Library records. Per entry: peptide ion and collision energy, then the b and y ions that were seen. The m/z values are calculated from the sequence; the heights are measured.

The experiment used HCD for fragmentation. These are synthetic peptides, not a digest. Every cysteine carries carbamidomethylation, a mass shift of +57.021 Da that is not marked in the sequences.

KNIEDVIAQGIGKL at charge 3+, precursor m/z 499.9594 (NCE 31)
132.102:90 [y1]
260.197:70 [y2]
300.653:10 [b5 2+]
308.195:50 [y6 2+]
317.218:280 [y3]
343.713:40 [y7 2+]
350.187:20 [b6 2+]
356.229:60 [b3]
400.255:20 [y8 2+]
406.729:40 [b7 2+]
430.302:80 [y4]
442.248:20 [b8 2+]
485.272:70 [b4]
487.324:510 [y5]
534.788:30 [b10 2+]
600.299:290 [b5]
615.382:130 [y6]
686.420:490 [y7]
699.367:1000 [b6]
799.504:70 [y8]
812.451:300 [b7]
883.488:90 [b8]
1068.568:30 [b10]

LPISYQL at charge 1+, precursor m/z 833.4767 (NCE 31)
211.144:410 [b2]
260.160:310 [y2]
324.228:290 [b3]
411.260:510 [b4]
423.224:110 [y3]
510.256:190 [y4]
574.324:450 [b5]
623.340:50 [y5]
702.382:1000 [b6]
720.393:540 [y6]

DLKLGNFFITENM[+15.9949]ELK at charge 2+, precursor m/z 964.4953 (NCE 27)
147.113:167 [y1]
229.118:56 [b2]
260.197:278 [y2]
357.213:278 [b3]
389.239:111 [y3]
470.297:1000 [b4]
527.319:278 [b5]
536.275:111 [y4]
641.362:167 [b6]
650.318:278 [y5]
779.360:167 [y6]
788.430:222 [b7]
850.440:667 [y14 2+]
880.408:778 [y7]
906.982:500 [y15 2+]
935.499:111 [b8]
993.492:444 [y8]
1048.583:222 [b9]
1140.561:556 [y9]
1278.673:56 [b11]
1287.629:278 [y10]
1401.672:167 [y11]
1458.693:778 [y12]
1571.777:444 [y13]

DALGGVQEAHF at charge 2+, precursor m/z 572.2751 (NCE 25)
166.086:20 [y1]
187.071:320 [b2]
300.155:230 [b3]
303.145:70 [y2]
357.177:100 [b4]
374.182:60 [y3]
394.190:10 [y7 2+]
414.198:60 [b5]
422.701:30 [y8 2+]
479.243:560 [y9 2+]
503.225:80 [y4]
513.267:60 [b6]
514.762:20 [y10 2+]
631.283:220 [y5]
730.352:70 [y6]
770.368:10 [b8]
787.373:260 [y7]
844.395:1000 [y8]
957.479:100 [y9]

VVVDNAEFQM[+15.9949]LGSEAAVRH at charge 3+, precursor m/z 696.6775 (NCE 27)
156.077:90 [y1]
199.144:680 [b2]
298.213:60 [b3]
312.178:140 [y2]
411.246:60 [y3]
413.239:20 [b4]
413.712:20 [y8 2+]
527.282:30 [b5]
543.772:30 [y10 2+]
553.320:110 [y5]
598.320:30 [b6]
607.801:30 [y11 2+]
681.335:170 [y12 2+]
682.363:350 [y6]
745.856:140 [y13 2+]
769.395:160 [y7]
781.375:100 [y14 2+]
826.417:290 [y8]
838.396:180 [y15 2+]
895.910:330 [y16 2+]
939.501:130 [y9]
945.444:1000 [y17 2+]
994.978:40 [y18 2+]
1086.536:90 [y10]
1214.595:50 [y11]
1361.663:60 [y12]